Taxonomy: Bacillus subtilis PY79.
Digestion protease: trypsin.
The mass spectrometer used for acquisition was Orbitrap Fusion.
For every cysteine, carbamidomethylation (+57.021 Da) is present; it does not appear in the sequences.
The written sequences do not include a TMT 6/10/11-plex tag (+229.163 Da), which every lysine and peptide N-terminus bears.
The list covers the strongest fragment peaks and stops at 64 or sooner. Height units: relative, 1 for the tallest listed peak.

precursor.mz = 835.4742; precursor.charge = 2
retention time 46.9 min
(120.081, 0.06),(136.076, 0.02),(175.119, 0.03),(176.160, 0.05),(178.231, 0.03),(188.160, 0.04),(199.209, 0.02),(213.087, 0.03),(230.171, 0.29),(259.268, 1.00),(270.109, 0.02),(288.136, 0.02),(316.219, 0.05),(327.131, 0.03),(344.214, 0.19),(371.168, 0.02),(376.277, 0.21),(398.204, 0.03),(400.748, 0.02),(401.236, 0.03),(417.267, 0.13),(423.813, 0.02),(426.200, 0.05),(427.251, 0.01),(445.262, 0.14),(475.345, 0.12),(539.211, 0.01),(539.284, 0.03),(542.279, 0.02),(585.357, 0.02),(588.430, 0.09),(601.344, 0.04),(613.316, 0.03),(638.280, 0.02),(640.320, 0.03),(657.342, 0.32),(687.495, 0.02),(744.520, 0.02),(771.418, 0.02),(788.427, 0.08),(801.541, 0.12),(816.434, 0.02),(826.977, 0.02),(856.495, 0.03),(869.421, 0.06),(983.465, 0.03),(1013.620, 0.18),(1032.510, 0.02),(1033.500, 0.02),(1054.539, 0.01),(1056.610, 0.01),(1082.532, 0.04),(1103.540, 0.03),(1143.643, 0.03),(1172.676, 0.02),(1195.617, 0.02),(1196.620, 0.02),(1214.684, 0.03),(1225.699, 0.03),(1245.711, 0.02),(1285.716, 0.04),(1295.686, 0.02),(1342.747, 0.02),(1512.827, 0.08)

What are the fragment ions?
mz,ion
376.277,y1+
475.345,y2+
588.430,y3+
687.495,y4+
744.520,y5+
801.541,y6+
1013.620,y8+
1225.699,y10+
344.214,b1+
445.262,b2+
657.342,b4+
869.421,b6+
983.465,b8+
1082.532,b9+
1195.617,b10+
427.251,b2-H2O+
640.320,b4-NH3+
316.219,a1+
417.267,a2+
1054.539,a9+
213.087,internal PD
270.109,internal PDG
327.131,internal PDGG
426.200,internal PDGGV
539.211,internal PDPDGG
539.284,internal PDGGVI
230.171,intact tag
1196.620,b10+ 13C

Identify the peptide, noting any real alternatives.
* NTPDPDGGVIVK, strong, 90%

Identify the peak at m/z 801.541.
At m/z 801.541 the ion is y6+, which denotes the last 6 residues (GGVIVK), charge 1+.

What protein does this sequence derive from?
Putative amidohydrolase YtcJ (ytcJ, O34355), residues 162 to 173.